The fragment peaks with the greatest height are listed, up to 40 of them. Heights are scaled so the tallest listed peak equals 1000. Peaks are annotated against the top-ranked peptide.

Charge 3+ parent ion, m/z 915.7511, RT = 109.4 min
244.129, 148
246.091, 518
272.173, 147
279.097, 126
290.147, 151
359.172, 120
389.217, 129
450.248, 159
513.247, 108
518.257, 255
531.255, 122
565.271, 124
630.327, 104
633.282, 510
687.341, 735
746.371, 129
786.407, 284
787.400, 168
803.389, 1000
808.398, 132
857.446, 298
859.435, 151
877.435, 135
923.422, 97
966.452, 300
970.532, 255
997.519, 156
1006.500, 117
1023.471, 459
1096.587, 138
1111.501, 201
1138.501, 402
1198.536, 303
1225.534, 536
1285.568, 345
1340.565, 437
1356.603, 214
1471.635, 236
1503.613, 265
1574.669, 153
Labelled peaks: b3 at 244.129, int(YD) at 279.097, y2 at 290.147, y3 at 389.217, y4 at 518.257, b6-18 at 531.255, b7-18 at 630.327, y5 at 633.282, y6 at 746.371, y7 at 803.389, b10-18 at 859.435, b10 at 877.435, y8 at 966.452, b11-18 at 1006.500, y9 at 1023.471, y10 at 1138.501, y11 at 1225.534, y12 at 1340.565, y13 at 1503.613, y14 at 1574.669
Possible sequences:
* SVGFSAVTGAFFAYDSN[Deamidated]GYGIDEVDR (confidence 0.99)
Elemental formula: C123H173N29O43
Theoretical neutral mass: 2744.2242 Da
Precursor mass error: +2.6 ppm
Bonds covered: 15 of 25
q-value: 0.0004
Organism: Paracoccus denitrificans

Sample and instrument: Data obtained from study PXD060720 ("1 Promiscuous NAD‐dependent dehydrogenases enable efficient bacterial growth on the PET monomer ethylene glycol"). The sample analysed here came from Paracoccus denitrificans SD1. Experimental condition: material: cells. enzyme=trypsin. Peptides were fragmented with HCD and the spectra were recorded on Orbitrap Exploris 480.